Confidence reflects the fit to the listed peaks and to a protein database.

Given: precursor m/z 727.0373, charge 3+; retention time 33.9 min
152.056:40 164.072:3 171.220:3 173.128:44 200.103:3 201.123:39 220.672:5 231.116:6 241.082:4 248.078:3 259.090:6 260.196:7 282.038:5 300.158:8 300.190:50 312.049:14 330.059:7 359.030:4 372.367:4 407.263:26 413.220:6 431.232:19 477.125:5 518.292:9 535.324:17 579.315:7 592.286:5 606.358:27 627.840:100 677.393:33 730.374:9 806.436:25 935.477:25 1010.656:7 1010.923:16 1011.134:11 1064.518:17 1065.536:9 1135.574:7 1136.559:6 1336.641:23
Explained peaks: {"173.128": "a2", "200.103": "internal-AQ", "201.123": "b2", "231.116": "internal-VM", "241.082": "internal-EE-H2O", "259.090": "internal-EE", "260.196": "y2", "300.190": "b3", "407.263": "y3", "413.220": "b4-H2O", "431.232": "b4", "518.292": "y4-NH3", "535.324": "y4", "606.358": "y5", "677.393": "y6", "730.374": "b7", "806.436": "y7", "935.477": "y8", "1064.518": "y9", "1135.574": "y10", "1336.641": "y13"}
Plausible peptides:
  SIVMIGEIGGSAEEEAAQFLK 0.99
Mods: none
Molecular formula: C95H155N23O33S
Intensity explained: 60%
Source protein: Succinate--CoA ligase [ADP-forming] subunit alpha (sucD, A0A0H3C3C4)
Residues: 203-223

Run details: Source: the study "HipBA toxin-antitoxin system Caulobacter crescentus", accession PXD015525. The material is from Caulobacter vibrioides NA1000. Experimental condition: strain: NA1000; material: cells; genotype: wild type; time: exponential phase; medium: PYE; extract: SCX fraction, IMAC phosphopeptide enrichment. The protease used was trypsin. The instrument was Q Exactive, and the fragmentation method was HCD.